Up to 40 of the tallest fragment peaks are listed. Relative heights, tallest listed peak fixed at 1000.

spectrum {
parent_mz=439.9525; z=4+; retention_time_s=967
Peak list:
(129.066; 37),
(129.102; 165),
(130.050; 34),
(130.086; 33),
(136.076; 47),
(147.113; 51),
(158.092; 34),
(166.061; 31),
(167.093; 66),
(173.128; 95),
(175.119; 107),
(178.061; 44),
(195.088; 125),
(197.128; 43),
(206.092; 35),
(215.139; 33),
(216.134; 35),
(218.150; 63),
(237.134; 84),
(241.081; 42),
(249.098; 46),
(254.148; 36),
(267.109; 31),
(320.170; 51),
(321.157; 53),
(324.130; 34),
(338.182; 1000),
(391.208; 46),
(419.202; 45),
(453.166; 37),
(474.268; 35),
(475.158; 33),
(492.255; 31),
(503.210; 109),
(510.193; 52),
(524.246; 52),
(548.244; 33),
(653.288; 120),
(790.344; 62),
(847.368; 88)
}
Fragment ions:
175.12 y1 +R
524.25 y4 +ADY
653.29 y5 +E
790.34 y6 +H
847.37 y7 +G
338.18 b3 +TVH
158.09 y1-NH3
321.16 y2-NH3
320.17 b3-H2O
173.13 a2
167.09 internal GH-CO
195.09 internal GH
237.13 internal VH
249.10 internal HE-H2O
267.11 internal HE
324.13 internal GHE
136.08 immonium Y
Likeliest peptide: TVHNSEEIGHEADYR (90%)
Molecular formula: C73H109N23O28; Theoretical neutral mass: 1755.7812 Da; Precursor error: -0.2 ppm; Matched intensity: 66%; From protein: Bacterial regulatory s, gntR family protein (BG04_390, A0A0B6ACW1); Location: 135-149; Organism: Priestia megaterium; Stretches of unproven order: T1-H3, N4-I8, A12-Y14

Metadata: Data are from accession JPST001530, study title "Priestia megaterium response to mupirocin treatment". The origin of the sample is Priestia megaterium NBRC 15308 = ATCC 14581. Experimental condition: strain: NBRC 15308 (ATCC 14581). The protein sample was treated with trypsin for digestion. The instrument in this experiment was Q Exactive.